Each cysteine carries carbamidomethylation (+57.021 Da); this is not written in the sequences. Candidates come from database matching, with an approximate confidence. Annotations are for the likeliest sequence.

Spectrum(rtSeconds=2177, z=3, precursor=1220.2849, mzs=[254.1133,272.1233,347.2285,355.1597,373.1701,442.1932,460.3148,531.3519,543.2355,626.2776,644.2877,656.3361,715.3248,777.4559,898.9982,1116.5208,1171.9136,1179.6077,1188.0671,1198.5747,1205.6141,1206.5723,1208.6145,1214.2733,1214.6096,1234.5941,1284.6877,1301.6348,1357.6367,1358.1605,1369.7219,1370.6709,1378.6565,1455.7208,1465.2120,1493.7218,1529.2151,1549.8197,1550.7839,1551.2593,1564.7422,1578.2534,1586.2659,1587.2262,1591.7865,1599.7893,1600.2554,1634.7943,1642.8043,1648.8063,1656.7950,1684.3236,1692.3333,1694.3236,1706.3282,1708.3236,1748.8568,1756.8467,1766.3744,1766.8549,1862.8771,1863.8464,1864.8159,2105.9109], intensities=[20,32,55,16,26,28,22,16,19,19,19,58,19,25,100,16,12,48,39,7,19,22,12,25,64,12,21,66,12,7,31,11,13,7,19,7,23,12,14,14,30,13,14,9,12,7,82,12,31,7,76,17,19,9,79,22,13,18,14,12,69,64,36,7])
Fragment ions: none made
Candidates: no reliable match

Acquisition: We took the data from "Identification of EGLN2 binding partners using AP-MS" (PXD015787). Material from Homo sapiens was analysed. Conditions of this sample: material: cell lysate GST pull-down; extract: GST affinity purification, tryptic peptides. Digestion was done with trypsin. Spectra were recorded on Q Exactive using HCD fragmentation.